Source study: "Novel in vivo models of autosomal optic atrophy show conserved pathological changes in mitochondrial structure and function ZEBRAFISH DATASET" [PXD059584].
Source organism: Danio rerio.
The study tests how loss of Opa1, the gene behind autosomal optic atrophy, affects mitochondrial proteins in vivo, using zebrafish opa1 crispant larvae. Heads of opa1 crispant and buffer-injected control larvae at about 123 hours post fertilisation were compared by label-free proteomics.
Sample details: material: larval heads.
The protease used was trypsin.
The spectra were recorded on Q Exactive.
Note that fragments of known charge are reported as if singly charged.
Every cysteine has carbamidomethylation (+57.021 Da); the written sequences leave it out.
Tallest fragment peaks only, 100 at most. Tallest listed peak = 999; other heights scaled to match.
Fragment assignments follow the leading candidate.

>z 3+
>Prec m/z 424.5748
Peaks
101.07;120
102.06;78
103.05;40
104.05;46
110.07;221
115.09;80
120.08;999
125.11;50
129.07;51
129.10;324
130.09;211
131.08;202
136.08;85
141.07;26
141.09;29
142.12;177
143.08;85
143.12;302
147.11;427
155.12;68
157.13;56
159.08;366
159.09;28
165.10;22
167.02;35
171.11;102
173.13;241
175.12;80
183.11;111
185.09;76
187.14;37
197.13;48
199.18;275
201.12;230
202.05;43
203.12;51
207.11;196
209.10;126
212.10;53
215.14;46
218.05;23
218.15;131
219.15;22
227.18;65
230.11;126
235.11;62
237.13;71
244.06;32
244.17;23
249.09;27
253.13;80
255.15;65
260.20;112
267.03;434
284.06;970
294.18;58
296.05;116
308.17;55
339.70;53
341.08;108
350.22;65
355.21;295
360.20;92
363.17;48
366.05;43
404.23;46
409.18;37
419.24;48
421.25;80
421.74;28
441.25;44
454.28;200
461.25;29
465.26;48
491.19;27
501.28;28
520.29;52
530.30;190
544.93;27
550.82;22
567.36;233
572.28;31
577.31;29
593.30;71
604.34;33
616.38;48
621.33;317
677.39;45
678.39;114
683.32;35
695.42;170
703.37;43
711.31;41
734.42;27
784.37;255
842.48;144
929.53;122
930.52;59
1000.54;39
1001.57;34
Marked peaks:
147.11	y1
218.15	y2
355.21	y3
454.28	y4
567.36	y5
695.42	y6
842.48	y7
421.74	y7++
929.53	y8
465.26	y8++
201.12	b2
129.10	y1-H2O
130.09	y1-NH3
678.39	y6-NH3
339.70	y6-NH3++
183.11	b2-H2O
173.13	a2
244.17	a3
212.10	internal-SAA-H2O
230.11	internal-SAA
308.17	internal-VHA
350.22	internal-IVH
363.17	internal-SFQ
101.07	immonium Q
110.07	immonium H
120.08	immonium F
ID: LSAASFQIVHAK (confidence 99%)
Monoisotopic mass: 1270.7034 Da; Intensity explained: 41%; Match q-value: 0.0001; Species: Danio rerio; Measured neutral mass: 1270.703 Da; Order taken from the database: L1-S2